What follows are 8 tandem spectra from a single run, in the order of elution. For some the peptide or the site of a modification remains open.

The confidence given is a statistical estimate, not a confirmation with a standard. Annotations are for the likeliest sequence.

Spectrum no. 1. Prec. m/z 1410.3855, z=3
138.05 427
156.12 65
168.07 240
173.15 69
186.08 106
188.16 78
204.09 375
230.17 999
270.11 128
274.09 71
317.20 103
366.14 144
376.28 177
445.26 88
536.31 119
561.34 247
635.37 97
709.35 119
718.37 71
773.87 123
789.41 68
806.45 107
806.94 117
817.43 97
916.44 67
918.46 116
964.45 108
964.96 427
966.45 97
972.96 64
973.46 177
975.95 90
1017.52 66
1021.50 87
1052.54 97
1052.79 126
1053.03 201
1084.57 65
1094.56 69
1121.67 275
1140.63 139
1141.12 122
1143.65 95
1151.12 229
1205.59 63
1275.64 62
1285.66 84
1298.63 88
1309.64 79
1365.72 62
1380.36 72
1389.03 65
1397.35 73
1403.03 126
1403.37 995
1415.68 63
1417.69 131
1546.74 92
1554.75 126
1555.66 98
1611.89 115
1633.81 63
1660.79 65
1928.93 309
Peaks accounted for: 376.28 = y1 +K(tmt); 536.31 = y2 +C(cam); 635.37 = y3 +V; 1121.67 = y5 +K(tmt)E; 561.34 = y5++; 1611.89 = y9; 806.45 = y9++; 1094.56 = y15++; 1151.12 = y16++ +L; 1285.66 = y19++ +PGD; 317.20 = b1 +(tmt)-S; 445.26 = b2 +Q; 718.37 = b4 +C(cam)L; 789.41 = b5 +A; 918.46 = b6 +E; 1017.52 = b7 +V; 1417.69 = b10 +ERD; 709.35 = b10++; 1546.74 = b11 +E; 773.87 = b11++; 1928.93 = b15; 964.96 = b15++; 1021.50 = b16++ +L; 1205.59 = b20++; 1309.64 = b22++ +AD(na); 1554.75 = b26++; 270.11 = PGD internal; 230.17 = intact tag; 806.94 = y9++ 13C
Best hit: (tmt)-SQC(cam)LAEVERDELPGDLPSLAADFVEDK(tmt)EVC(cam)K(tmt), carrying a sodium ion in place of a proton (+21.982 Da) at an undetermined site
Confidence: 0.90
Next best: none found

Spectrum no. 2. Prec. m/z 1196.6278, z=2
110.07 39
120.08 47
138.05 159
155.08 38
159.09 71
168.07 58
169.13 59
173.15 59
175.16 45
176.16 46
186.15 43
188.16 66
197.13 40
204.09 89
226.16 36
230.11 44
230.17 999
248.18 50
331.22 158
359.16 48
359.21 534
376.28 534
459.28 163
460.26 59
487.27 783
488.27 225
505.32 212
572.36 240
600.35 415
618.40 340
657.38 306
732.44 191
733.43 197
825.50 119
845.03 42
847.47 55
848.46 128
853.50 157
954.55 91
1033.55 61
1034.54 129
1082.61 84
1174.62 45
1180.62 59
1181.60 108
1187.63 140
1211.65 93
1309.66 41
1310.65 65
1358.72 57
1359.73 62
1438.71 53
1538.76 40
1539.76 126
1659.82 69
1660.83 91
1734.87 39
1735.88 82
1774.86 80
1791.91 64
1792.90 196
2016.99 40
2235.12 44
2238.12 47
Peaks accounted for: 376.28 = y1 +K(tmt); 505.32 = y2 +E; 618.40 = y3 +L; 733.43 = y4 +N(deam); 848.46 = y5 +D; 1034.54 = y6 +W; 1181.60 = y7 +F; 1310.65 = y8 +E; 1438.71 = y9 +Q; 1539.76 = y10 +T; 1735.88 = y12 +PV; 1792.90 = y13 +G; 359.21 = b1 +(tmt)-E; 487.27 = b2 +Q; 600.35 = b3 +I; 657.38 = b4 +G; 853.50 = b6 +PV; 954.55 = b7 +T; 1082.61 = b8 +Q; 1211.65 = b9 +E; 1358.72 = b10 +F; 1659.82 = b12 +WD; 1774.86 = b13 +N(deam); 2016.99 = b15 +LE; 331.22 = a1; 459.28 = a2; 572.36 = a3; 825.50 = a6; 1187.63 = precursor-H2O++; 155.08 = GP internal; 169.13 = PV-CO internal; 197.13 = PV internal; 230.11 = TQ internal; 359.16 = TQE internal; 120.08 = imm(F); 159.09 = imm(W); 230.17 = intact tag; 1359.73 = b10 13C; 1660.83 = b12 13C
Best hit: (tmt)-EQIGPVTQEFWDN(deam)LEK(tmt)
Confidence: 0.50
Next best: (tmt)-EQLGPVTQEFWDN(deam)LEK(tmt) (confidence 0.50)
These differ only by I and L, which have the same mass.

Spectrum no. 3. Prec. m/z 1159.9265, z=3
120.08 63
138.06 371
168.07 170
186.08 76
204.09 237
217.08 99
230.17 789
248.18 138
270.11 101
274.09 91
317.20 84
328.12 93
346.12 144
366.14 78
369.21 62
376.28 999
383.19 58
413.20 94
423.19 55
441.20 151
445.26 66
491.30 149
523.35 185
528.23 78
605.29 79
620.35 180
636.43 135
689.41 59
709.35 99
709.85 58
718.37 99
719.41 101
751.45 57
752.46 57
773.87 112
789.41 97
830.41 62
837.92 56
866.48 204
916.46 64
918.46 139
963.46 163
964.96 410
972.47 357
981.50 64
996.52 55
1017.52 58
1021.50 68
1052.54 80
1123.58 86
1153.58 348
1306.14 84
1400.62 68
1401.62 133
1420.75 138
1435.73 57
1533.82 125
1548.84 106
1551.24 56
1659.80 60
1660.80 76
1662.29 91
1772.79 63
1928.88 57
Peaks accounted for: 376.28 = y1 +K(tmt); 491.30 = y2 +D; 620.35 = y3 +E; 719.41 = y4 +V; 866.48 = y5 +F; 981.50 = y6 +D; 1052.54 = y7 +A; 1123.58 = y8 +A; 1420.75 = y11 +PSL; 1533.82 = y12 +L; 317.20 = b1 +(tmt)-S; 445.26 = b2 +Q; 605.29 = b3 +C(cam); 718.37 = b4 +L; 789.41 = b5 +A; 918.46 = b6 +E; 1017.52 = b7 +V; 709.35 = b10++ +ERD; 773.87 = b11++ +E; 1659.80 = b12 +L; 830.41 = b12++; 369.21 = PSLA internal; 383.19 = GDLP internal; 413.20 = ELP(ox)G internal; 120.08 = imm(F); 230.17 = intact tag; 1660.80 = b12 13C
Best hit: (tmt)-SQC(cam)LAEVERDELP(ox)GDLPSLAADFVEDK(tmt)
Confidence: 0.40
Next best: (tmt)-SQC(cam)LAEVERDELPGDLP(ox)SLAADFVEDK(tmt) (confidence 0.30)
The site of the modification is ambiguous.

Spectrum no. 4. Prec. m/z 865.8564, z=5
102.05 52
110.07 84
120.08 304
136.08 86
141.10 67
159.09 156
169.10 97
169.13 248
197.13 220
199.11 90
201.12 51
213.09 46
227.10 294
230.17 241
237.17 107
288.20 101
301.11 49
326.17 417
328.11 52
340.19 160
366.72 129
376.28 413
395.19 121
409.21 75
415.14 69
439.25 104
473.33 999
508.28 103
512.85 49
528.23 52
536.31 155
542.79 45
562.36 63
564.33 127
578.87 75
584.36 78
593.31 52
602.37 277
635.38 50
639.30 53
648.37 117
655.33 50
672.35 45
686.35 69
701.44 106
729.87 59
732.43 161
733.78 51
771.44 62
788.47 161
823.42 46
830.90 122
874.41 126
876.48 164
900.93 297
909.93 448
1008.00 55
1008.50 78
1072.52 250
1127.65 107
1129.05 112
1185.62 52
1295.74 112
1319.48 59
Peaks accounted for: 376.28 = y1 +K(tmt); 473.33 = y2 +P; 237.17 = y2++; 602.37 = y3 +E; 701.44 = y4 +V; 788.47 = y5 +S; 1127.65 = y8 +PEL; 564.33 = y8++; 1295.74 = y10 +PA; 648.37 = y10++; 771.44 = b4; 542.79 = b7++ +GQQ; 1185.62 = b8 +T; 593.31 = b8++; 686.35 = b9++ +W; 729.87 = b10++ +S; 830.90 = b12++ +SD; 874.41 = b13++ +S; 909.93 = b14++ +A; 1008.00 = b16++ +PV; 1072.52 = b17++ +E; 1129.05 = b18++ +L; 584.36 = y3-H2O; 900.93 = b14-H2O++; 141.10 = AP-CO internal; 169.10 = AP internal; 169.13 = PV-CO internal; 197.13 = PV internal; 199.11 = PE-CO internal; 201.12 = LS internal; 227.10 = PE internal; 326.17 = PVE internal; 340.19 = PEL internal; 395.19 = PAPE internal; 439.25 = PVEL internal; 508.28 = PAPEL internal; 102.05 = imm(E); 110.07 = imm(H); 136.08 = imm(Y); 159.09 = imm(W); 230.17 = intact tag; 1008.50 = b16++ 13C
Best hit: (tmt)-YQLHGQQTWSSDSAPVELLLSDETLPAPELSVEPK(tmt) via the M+2 peak
Confidence: 0.99
Next best: none found

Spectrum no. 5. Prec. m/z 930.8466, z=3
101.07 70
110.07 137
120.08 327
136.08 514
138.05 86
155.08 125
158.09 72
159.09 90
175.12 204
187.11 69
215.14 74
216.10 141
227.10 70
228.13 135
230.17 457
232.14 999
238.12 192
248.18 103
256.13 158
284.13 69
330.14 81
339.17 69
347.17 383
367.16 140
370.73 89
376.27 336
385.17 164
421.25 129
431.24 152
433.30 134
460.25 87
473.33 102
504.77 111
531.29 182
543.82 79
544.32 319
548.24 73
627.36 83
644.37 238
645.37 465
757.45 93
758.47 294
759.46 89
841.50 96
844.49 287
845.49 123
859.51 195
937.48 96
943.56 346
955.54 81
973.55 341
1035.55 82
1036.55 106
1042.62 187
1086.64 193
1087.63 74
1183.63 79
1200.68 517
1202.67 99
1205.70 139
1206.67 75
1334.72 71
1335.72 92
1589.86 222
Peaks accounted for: 175.12 = y1 +R; 232.14 = y2 +G; 347.17 = y3 +N(deam); 460.25 = y4 +L; 531.29 = y5 +A; 644.37 = y6 +I; 757.45 = y7 +I; 844.49 = y8 +S; 943.56 = y9 +V; 1042.62 = y10 +V; 1205.70 = y11 +Y; 1334.72 = y12 +E; 1589.86 = y15 +PGT; 431.24 = b2 +(tmt)-NS; 544.32 = b3 +I; 645.37 = b4 +T; 758.47 = b5 +L; 859.51 = b6 +T; 973.55 = b7 +N; 1086.64 = b8 +L; 1200.68 = b9 +N; 158.09 = y1-NH3; 330.14 = y3-NH3; 627.36 = b4-H2O; 841.50 = b6-H2O; 955.54 = b7-H2O; 155.08 = PG internal; 187.11 = VS internal; 215.14 = IT internal; 216.10 = TN internal; 228.13 = NL internal; 238.12 = PGT-H2O internal; 256.13 = PGT internal; 385.17 = PGTE internal; 548.24 = PGTEY internal; 136.08 = imm(Y); 230.17 = intact tag; 1335.72 = y12 13C
Best hit: (tmt)-NSITLTNLNPGTEYVVSIIALN(deam)GR via the M+1 peak
Confidence: 0.90
Next best: none found

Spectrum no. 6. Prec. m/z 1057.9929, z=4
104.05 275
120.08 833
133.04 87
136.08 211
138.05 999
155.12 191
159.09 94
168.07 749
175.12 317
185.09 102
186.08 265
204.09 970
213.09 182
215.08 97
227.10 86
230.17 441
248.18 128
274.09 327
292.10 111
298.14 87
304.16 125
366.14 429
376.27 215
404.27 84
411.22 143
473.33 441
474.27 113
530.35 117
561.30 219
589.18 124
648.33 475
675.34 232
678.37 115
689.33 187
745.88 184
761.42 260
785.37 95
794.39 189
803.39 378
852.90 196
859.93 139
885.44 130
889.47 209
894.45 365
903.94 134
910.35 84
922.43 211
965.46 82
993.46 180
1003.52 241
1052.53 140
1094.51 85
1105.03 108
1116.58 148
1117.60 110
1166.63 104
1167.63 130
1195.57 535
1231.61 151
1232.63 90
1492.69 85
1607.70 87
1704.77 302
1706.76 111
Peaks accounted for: 175.12 = y1 +R; 304.16 = y2 +E; 474.27 = y4 +GI; 561.30 = y5 +S; 648.33 = y6 +S; 761.42 = y7 +L; 889.47 = y8 +Q; 1003.52 = y9 +N; 1116.58 = y10 +L; 1231.61 = y11 +D; 1492.69 = y13 +TC(cam); 1607.70 = y14 +D; 1704.77 = y15 +P; 852.90 = y15++; 678.37 = b4; 922.43 = b6 +ED; 993.46 = b7 +A; 1094.51 = b8 +T; 104.05 = imm(M); 120.08 = imm(F); 133.04 = imm(C(cam)); 136.08 = imm(Y); 230.17 = intact tag
Best hit: (tmt)-YLGDEDATM(ox)SILDISMMTGFSPDTC(cam)DLNQLSSGIER via the M+1 peak
Confidence: 0.40
Next best: (tmt)-YLGDEDATMSILDISMM(ox)TGFSPDTC(cam)DLNQLSSGIER via the M+1 peak (confidence 0.25); (tmt)-YLGDEDATMSILDISM(ox)MTGFSPDTC(cam)DLNQLSSGIER via the M+1 peak (confidence 0.25)
The site of the modification is ambiguous.

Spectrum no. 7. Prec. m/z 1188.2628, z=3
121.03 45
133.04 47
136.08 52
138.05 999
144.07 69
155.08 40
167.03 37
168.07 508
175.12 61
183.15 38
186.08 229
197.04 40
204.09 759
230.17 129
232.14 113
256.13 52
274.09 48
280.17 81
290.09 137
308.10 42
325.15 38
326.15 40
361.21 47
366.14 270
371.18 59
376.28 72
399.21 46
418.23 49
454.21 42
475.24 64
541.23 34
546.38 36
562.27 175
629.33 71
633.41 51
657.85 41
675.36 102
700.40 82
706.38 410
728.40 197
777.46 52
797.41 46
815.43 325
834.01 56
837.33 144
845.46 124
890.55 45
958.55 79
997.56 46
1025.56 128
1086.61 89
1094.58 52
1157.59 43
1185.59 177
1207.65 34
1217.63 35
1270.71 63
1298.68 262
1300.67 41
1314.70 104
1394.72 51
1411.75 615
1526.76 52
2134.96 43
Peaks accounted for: 175.12 = y1 +R; 232.14 = y2 +G; 475.24 = y4 +GW; 562.27 = y5 +S; 675.36 = y6 +I; 845.46 = y8 +GL; 958.55 = y9 +L; 1086.61 = y11 +GA; 1217.63 = y12 +M; 1314.70 = y13 +P; 657.85 = y13++; 706.38 = y14++ +P; 361.21 = b1 +(tmt)-M; 629.33 = b4 +GPN; 728.40 = b5 +V; 815.43 = b6 +S; 1025.56 = b8 +PI; 1185.59 = b9 +C(cam); 1298.68 = b10 +L; 797.41 = b6-H2O; 1394.72 = b11-NH3; 700.40 = a5; 997.56 = a8; 155.08 = GP internal; 326.15 = PPM internal; 371.18 = PIC(cam) internal; 454.21 = PPMGA internal; 133.04 = imm(C(cam)); 136.08 = imm(Y); 230.17 = intact tag
Best hit: (tmt)-MGPNVSPIC(cam)LP(ox)GTSSEYDPPMGALGLISGWGR via the M+1 peak
Confidence: 0.90
Next best: none found

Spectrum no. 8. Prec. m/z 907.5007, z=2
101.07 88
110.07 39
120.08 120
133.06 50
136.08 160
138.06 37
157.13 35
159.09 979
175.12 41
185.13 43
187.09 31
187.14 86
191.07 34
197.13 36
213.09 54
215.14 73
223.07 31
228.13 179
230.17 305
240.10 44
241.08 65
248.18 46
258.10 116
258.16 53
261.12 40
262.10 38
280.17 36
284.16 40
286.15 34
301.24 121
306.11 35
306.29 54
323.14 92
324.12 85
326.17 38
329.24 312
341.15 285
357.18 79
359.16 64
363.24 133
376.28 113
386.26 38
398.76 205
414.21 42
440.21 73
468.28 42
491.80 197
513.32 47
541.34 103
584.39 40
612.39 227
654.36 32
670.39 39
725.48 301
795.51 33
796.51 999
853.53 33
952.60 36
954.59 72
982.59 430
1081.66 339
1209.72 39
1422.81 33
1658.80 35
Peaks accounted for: 191.07 = y2 +GN(deam); 262.10 = y3 +A; 329.24 = b1 +(tmt)-V; 513.32 = b3 +PS; 612.39 = b4 +V; 725.48 = b5 +L; 796.51 = b6 +A; 982.59 = b7 +W; 1081.66 = b8 +V; 1209.72 = b9 +Q; 357.18 = y4-H2O; 301.24 = a1; 954.59 = a7; 157.13 = LA-CO internal; 185.13 = LA internal; 187.14 = TI-CO internal; 197.13 = TI-H2O internal; 215.14 = TI internal; 228.13 = VQ internal; 258.16 = WV-CO internal; 284.16 = PSV internal; 286.15 = WV internal; 341.15 = QET-H2O internal; 359.16 = QET internal; 414.21 = WVQ internal; 468.28 = PSVLA internal; 654.36 = PSVLAW internal; 101.07 = imm(Q); 159.09 = imm(W); 230.17 = intact tag
Best hit: (tmt)-VPSVLAWVQETIAGN(deam)
Confidence: 0.90
Next best: none found

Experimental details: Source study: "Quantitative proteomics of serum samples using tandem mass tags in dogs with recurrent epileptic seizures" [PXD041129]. Organism: Canis lupus. Conditions of this sample: material: serum. Peptides were produced with trypsin as the protease. The experiment used Q Exactive as its mass spectrometer.